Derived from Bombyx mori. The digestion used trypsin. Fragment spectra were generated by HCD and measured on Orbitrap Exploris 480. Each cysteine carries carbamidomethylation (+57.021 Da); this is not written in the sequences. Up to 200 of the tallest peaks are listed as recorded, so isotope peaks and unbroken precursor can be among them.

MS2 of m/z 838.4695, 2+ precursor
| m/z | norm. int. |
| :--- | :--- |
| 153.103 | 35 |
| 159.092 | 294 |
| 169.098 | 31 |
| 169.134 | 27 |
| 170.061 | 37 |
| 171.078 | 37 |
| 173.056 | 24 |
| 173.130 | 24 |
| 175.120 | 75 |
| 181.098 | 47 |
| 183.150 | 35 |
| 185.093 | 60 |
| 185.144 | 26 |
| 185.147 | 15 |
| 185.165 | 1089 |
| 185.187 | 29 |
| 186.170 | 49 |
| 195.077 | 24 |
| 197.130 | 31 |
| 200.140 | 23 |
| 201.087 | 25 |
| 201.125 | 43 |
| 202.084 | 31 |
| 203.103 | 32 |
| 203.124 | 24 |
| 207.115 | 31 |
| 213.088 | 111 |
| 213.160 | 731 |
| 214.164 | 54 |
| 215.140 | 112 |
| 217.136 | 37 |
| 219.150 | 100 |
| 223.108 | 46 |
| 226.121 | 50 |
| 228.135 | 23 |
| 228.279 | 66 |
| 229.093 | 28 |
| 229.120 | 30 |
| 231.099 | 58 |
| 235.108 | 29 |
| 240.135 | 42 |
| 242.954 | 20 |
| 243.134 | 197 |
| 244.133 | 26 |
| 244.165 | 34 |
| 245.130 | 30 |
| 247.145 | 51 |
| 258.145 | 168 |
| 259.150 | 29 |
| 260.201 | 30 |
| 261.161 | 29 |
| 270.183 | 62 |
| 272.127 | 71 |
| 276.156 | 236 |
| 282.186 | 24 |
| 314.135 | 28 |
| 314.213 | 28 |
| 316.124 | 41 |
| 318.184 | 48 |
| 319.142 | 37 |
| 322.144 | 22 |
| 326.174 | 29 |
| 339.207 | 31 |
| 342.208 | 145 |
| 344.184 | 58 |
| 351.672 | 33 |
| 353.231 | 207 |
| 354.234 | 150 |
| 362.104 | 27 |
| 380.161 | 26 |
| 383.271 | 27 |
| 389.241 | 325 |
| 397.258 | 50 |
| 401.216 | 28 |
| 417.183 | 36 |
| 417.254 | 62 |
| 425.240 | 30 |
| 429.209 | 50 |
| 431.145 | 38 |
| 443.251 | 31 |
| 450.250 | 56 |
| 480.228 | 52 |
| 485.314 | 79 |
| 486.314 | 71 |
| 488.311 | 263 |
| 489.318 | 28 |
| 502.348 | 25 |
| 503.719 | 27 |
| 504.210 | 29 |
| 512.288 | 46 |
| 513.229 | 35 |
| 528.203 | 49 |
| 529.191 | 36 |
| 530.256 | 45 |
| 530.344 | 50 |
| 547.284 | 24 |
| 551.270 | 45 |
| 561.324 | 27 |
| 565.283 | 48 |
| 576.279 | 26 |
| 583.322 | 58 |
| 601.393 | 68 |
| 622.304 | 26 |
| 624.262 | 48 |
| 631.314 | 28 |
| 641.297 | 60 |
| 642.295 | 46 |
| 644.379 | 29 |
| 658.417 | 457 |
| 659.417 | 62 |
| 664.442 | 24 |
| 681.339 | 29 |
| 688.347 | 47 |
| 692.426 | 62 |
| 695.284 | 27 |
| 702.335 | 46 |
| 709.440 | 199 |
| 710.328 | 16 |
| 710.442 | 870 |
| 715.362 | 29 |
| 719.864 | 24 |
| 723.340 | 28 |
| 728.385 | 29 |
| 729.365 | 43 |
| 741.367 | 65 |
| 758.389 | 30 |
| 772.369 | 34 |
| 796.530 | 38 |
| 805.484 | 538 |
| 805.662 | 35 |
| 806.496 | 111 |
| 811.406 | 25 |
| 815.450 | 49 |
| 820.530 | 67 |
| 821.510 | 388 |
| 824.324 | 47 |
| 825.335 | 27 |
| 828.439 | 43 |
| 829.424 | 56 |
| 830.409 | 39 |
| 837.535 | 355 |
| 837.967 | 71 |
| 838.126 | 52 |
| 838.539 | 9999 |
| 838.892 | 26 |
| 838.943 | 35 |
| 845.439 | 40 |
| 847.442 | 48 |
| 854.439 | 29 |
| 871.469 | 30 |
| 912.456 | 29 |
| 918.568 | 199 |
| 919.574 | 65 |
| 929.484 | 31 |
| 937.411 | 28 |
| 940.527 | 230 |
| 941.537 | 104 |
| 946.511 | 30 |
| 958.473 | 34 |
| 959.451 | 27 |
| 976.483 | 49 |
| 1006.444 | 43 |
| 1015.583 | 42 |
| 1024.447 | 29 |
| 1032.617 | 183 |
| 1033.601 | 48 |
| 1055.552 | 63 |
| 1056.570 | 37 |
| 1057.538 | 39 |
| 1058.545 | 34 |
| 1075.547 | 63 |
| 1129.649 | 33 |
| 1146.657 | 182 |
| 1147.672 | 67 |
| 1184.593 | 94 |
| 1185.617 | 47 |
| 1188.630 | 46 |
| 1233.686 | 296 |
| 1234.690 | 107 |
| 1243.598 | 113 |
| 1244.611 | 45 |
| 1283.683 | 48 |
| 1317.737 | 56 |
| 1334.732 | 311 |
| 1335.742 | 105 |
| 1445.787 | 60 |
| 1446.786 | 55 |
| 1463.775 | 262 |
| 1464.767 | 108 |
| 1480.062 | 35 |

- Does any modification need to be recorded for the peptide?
  No, nothing to report.

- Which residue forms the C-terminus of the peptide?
  Residue: lysine (K).

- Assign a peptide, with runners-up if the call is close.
  VLETSNNLFGLVIEK (0.99)

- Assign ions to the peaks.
  y2: 276.156
y3: 389.241
y4: 488.311
y5: 601.393
y6: 658.417
y7: 805.484
y8: 918.568
y9: 1032.617
y10: 1146.657
y11: 1233.686
y12: 1334.732
y13: 1463.775
b2: 213.160
b3: 342.208
b4: 443.251
b10: 1075.547
b11: 1188.630
y2-H2O: 258.145
y9-NH3: 1015.583
b4-H2O: 425.240
b10-H2O: 1057.538
a2: 185.165
NL-CO internal: 200.140
SN internal: 202.084
ET-CO internal: 203.103
ET-H2O internal: 213.088
LE-CO internal: 215.140
NL internal: 228.135
NN internal: 229.093
ET internal: 231.099
LE internal: 243.134
LF internal: 261.161
GLV internal: 270.183
SNN internal: 316.124
LFG internal: 318.184
LET-H2O internal: 326.174
LET internal: 344.184
FGLV internal: 417.254
SNNL internal: 429.209
a2 iso1: 186.170
b2 iso1: 214.164
y2-H2O iso1: 259.150
y4 iso1: 489.318
y6 iso1: 659.417
y8 iso1: 919.574
b10-H2O iso1: 1058.545
y11 iso1: 1234.690
y12 iso1: 1335.742
y13 iso1: 1464.767

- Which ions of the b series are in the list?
  b2, b3, b4, b10 and b11.

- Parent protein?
  Carboxylesterase type B domain-containing protein (733006, A0A8R2M7F2), residues 376 to 390; number of other genes with the same peptide: 2.

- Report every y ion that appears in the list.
  y2, y3, y4, y5, y6, y7, y8, y9, y10, y11, y12 and y13.

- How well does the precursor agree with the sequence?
  The m/z calculates to 838.4669, so the error is +3.1 ppm.